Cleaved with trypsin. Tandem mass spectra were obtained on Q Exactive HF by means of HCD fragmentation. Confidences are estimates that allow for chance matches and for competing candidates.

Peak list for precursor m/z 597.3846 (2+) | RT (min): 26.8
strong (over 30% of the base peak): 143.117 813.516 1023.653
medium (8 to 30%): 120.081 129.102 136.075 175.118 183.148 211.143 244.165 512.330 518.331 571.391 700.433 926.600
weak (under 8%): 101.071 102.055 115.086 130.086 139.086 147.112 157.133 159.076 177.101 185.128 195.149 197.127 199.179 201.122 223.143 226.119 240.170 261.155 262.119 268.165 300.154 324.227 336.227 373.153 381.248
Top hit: (cam)-LPLLEGLILR [high, 85%]
Mods: carbamidomethylation on the N-terminus
Molecular formula: C56H100N14O14
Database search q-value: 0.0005
Order not shown by the fragments: G6-L9
Assignments: 143.117 (a1), 1023.653 (y9), 813.516 (y7), 183.148 (internal PL-CO), 700.433 (y6), 926.600 (y8), 211.143 (internal PL), 571.391 (y5), 175.118 (y1), 512.330 (y9^2+), 300.154 (internal LEG), 268.165 (b2), 324.227 (internal PLL), 240.170 (a2), 102.055 (immonium E), 381.248 (b3)